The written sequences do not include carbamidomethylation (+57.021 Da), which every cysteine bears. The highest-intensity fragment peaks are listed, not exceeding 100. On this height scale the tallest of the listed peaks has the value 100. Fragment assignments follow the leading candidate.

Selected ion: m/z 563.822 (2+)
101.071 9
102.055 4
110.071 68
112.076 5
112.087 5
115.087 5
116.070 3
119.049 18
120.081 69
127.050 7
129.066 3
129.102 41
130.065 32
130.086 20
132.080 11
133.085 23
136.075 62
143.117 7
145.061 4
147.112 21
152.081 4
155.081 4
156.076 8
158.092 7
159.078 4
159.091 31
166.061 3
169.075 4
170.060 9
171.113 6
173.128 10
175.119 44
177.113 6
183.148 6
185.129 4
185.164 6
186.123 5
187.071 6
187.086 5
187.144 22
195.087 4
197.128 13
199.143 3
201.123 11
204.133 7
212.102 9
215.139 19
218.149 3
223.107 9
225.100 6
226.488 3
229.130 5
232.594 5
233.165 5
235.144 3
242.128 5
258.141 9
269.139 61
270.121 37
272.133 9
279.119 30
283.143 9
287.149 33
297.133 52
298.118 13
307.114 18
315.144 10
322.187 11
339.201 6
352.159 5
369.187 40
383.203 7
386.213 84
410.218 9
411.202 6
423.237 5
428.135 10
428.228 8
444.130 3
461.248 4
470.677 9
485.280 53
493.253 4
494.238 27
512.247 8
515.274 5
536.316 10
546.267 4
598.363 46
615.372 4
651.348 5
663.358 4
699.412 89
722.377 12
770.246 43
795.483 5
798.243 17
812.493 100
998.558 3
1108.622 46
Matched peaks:
101.071: a1
112.087: imm R-NH3
158.092: y1-NH3
159.091: imm W
175.119: y1
272.133: y2-NH3
287.149: a2
297.133: b2-H2O
298.118: b2-NH3
315.144: b2
369.187: y3-NH3
386.213: y3
410.218: b3-H2O
411.202: b3-NH3
428.228: b3
485.280: y4
512.247: b4-NH3
598.363: y5
699.412: y6
812.493: y7
Suggested sequence: QWLTLVPNR
Posterior probability: 99%
Modifications: none | Chemical formula: C52H83N15O13 | Matched intensity: 39% | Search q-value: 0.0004 | Source protein: Uncharacterized protein (DASC09_041820, A0AAV5QQH1) | Protein positions: 25-33 | Neutral mass: 1125.629 Da | Stretches of unproven order: Q1-W2, P7-N8

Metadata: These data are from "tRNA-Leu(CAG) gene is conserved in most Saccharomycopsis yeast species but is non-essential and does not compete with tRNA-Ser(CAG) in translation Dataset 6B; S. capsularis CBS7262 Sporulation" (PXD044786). The sample is from Saccharomycopsis capsularis. Recorded for this sample: strain: CBS7262; material: cells; treatment: sporulation conditions; medium: YM agar; time: 24 days at 25°C. The protease here was trypsin. Analysis was carried out on Q Exactive. The peak lists were processed by MaxQuant, which moves fragments of known charge to their 1+ m/z.